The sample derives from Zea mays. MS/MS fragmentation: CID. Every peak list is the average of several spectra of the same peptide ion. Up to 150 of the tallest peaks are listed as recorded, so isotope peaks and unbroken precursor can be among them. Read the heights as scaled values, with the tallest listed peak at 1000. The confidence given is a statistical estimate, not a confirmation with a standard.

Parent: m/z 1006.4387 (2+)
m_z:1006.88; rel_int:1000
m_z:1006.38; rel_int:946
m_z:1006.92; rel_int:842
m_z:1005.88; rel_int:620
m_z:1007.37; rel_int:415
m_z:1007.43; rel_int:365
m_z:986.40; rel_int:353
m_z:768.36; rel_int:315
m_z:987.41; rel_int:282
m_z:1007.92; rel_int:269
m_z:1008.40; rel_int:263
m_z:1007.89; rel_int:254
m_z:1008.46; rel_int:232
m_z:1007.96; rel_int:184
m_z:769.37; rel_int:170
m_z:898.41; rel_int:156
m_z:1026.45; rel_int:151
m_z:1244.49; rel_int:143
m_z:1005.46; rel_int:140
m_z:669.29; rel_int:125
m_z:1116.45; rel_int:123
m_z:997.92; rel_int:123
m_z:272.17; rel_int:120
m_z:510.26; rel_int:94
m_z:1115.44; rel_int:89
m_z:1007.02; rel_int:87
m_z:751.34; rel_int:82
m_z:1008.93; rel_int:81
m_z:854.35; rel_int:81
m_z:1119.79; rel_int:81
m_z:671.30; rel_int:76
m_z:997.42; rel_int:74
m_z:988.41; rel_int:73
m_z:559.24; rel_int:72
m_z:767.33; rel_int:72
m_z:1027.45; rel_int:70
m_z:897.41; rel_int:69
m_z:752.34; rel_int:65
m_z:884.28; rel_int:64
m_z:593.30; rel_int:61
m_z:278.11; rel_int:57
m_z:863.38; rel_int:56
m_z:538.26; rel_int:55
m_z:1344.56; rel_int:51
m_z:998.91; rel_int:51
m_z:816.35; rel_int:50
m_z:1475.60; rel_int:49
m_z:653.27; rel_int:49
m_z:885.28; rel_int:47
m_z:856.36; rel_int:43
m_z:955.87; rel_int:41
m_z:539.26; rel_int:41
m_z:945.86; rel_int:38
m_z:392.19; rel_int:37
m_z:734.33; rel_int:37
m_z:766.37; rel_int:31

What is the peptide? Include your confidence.
YNLFMVEEPNSEGDDPR (99%)

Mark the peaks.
[(272.17, "y2"), (559.24, "y5"), (986.40, "y9"), (1115.44, "y10"), (1244.49, "y11"), (278.11, "b2"), (538.26, "b4"), (669.29, "b5"), (768.36, "b6"), (897.41, "b7"), (1026.45, "b8"), (751.34, "b6-NH3"), (510.26, "a4"), (997.42, "parent-H2O++"), (997.92, "parent-NH3++"), (392.19, "internal-LFM"), (539.26, "b4 isotope"), (752.34, "b6-NH3 isotope"), (769.37, "b6 isotope"), (987.41, "y9 isotope"), (988.41, "y9 2nd isotope"), (1027.45, "b8 isotope"), (1116.45, "y10 isotope")]

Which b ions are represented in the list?
b2, b4, b5, b6, b7 and b8.

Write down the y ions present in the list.
y2, y5, y9, y10 and y11.

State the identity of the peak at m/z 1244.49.
m/z 1244.49 is assigned as y11, that is, the last 11 residues (EEPNSEGDDPR), charge 1+.